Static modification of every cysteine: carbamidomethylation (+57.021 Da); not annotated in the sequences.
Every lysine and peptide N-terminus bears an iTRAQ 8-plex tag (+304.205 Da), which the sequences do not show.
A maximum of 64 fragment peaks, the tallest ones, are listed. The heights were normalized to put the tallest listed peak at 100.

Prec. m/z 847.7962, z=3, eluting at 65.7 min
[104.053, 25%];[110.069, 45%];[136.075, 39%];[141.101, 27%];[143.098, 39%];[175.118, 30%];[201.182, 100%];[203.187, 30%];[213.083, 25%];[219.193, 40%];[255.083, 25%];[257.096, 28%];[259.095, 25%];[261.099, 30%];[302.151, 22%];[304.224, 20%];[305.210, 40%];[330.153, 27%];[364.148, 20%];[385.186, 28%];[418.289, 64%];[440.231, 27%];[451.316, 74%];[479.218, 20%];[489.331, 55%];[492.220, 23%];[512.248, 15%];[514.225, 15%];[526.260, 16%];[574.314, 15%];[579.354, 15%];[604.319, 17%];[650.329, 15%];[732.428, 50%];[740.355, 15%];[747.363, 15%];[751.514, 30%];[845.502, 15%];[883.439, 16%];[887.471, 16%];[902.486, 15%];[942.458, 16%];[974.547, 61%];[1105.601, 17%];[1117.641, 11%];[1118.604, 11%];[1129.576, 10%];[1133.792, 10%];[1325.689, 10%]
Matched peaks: 451.316: y1 +K, 1117.641: y6, 418.289: b1 +I, 489.331: b2 +A, 732.428: b4 +QD, 845.502: b5 +L, 974.547: b6 +E, 1105.601: b7 +M, 1325.689: b9 +YG, 104.053: immonium M, 136.075: immonium Y, 305.210: tag ion
Candidate sequences:
#1 IAQDLEMYGVNYFEIK (confidence 99%)
Modifications: only the fixed ones | Elemental formula: C103[13C]14H181N25[15N]2O33S | Theoretical neutral mass: 2540.3446 Da | Share of listed intensity explained: 34% | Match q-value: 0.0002 | Observed mass: 2540.367 Da

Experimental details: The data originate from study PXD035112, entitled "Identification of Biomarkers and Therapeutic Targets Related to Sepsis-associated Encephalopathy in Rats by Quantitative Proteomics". Taxonomy: Rattus norvegicus. The study looks for brain proteins altered in sepsis-associated encephalopathy in a rat model. Rats got cecal ligation and puncture (CLP) or sham surgery, whole brains were taken 24 h later, and pooled brain lysates from both groups were compared by isobaric-labelled quantitative proteomics. Recorded for this sample: strain: Sprague-Dawley; material: whole brain tissue; time: 24 h after surgery; mixed groups: cecal ligation and puncture sepsis and sham surgery. Proteins were proteolysed with trypsin. The experiment used TripleTOF 5600 as its mass spectrometer.